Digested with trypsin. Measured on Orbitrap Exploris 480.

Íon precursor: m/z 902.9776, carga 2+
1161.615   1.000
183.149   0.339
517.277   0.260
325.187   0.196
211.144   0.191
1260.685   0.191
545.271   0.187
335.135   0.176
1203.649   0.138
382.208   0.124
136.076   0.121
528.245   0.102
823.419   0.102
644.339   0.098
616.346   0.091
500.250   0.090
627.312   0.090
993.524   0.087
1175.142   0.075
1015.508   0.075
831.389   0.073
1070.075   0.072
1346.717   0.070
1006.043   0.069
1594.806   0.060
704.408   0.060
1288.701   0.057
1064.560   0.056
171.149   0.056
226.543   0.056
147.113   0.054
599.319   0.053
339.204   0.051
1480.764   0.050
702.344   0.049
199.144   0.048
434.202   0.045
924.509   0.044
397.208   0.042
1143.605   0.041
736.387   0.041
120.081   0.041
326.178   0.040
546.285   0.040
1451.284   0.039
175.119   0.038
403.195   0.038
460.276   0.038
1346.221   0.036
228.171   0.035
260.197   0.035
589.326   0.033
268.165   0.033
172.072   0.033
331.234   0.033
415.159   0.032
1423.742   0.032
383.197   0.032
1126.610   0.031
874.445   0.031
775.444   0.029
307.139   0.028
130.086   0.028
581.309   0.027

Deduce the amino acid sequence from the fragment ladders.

The 2+ precursor ion, m/z 902.9776, has neutral mass 1803.941 Da.

y series, reading in from the C-terminus, initial value water plus a proton (19.018):
y1 147.113: +128.095 = K
y2 260.197: +113.084 = L/I
y3 331.234: +71.037 = A
y4 460.276: +129.042 = E
y6 736.387: +276.111 = a gap that may be E + F (this step gives no order)
y7 823.419: +87.032 = S
y9 993.524: +170.105 = a gap that may be A + V, or G + L/I (this step gives no order)
y10 1064.560: +71.036 = A
y11 1161.615: +97.055 = P
y12 1260.685: +99.070 = V
y13 1423.742: +163.057 = Y
y14 1480.764: +57.022 = G
y15 1594.806: +114.042 = N
Last y -> MH+ (whole peptide): 210.14 = a gap that may be L/I + P (this step gives no order)

b fragments, read from the N-terminus, starting with one proton (1.007):
b2 211.144: +210.137 = a gap that may be L/I + P (this step gives no order)
b3 325.187: +114.043 = N
b4 382.208: +57.021 = G
b5 545.271: +163.063 = Y
b6 644.339: +99.068 = V

What the steps support is [210.137]NGYVPA[170.105]S[276.111]EALK; they leave the rest open. Each L may be isoleucine.

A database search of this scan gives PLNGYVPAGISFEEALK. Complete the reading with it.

The gap of 210.137 is PL, calculated 210.137.
The gap of 170.105 is GI, calculated 170.106.
The gap of 276.111 is FE, calculated 276.111.
Whole peptide: calculated 1803.941 Da, measured 1803.941.

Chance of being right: 99%
Assignments: y11 at 1161.615, a2 at 183.149, a5 at 517.277, b3 at 325.187, b2 at 211.144, y12 at 1260.685, b5 at 545.271, NGY internal at 335.135, b4 at 382.208, imm Y at 136.076, b5-NH3 at 528.245, y7 at 823.419, b6 at 644.339, a6 at 616.346, b6-NH3 at 627.312, y9 at 993.524, y15 at 1594.806, y10 at 1064.560, y1 at 147.113, PAGI internal at 339.204, y14 at 1480.764, NGYV internal at 434.202, y11-H2O at 1143.605, y6 at 736.387, imm F at 120.081, y4 at 460.276, y2 at 260.197, VPA internal at 268.165, NG internal at 172.072, y3 at 331.234, y13 at 1423.742, y1-NH3 at 130.086, y11 2+ at 581.309